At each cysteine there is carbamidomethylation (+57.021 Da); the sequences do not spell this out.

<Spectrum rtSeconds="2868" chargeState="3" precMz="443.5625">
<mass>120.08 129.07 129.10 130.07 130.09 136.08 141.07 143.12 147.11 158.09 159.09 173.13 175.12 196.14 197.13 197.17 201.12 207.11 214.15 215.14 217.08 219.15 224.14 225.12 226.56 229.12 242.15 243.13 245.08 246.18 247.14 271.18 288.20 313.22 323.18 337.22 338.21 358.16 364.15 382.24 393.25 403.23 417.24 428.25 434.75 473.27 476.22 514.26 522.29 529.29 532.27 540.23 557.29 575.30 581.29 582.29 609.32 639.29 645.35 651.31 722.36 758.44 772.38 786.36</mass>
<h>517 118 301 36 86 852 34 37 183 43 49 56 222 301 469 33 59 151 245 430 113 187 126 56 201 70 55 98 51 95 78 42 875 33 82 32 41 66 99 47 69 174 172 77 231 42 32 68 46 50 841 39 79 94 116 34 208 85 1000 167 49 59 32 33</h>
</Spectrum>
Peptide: KIADEYSEFVK
Assignment confidence: 0.99
Mass error: -0.2 ppm
Share of listed intensity explained: 31%
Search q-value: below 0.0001
Residues the ladder does not order: K1-A3
Peak annotations: y1 at 147.11 | y2 at 246.18 | y3 at 393.25 | y3 2+ at 197.13 | y4 at 522.29 | y5 at 609.32 | y6 at 772.38 | b3 at 313.22 | b4 at 428.25 | b5 at 557.29 | y1-H2O at 129.10 | y1-NH3 at 130.09 | a5 at 529.29 | SEF internal at 364.15 | Imm-F at 120.08 | Imm-Y at 136.08

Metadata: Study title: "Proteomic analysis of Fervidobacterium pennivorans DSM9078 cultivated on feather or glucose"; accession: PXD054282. Sample source (organism): Fervidobacterium pennivorans DSM 9078. The sample: strain: DSM 9078; genome: CP003260. enzyme=trypsin. Measurements were performed with Orbitrap Exploris 480 as the instrument.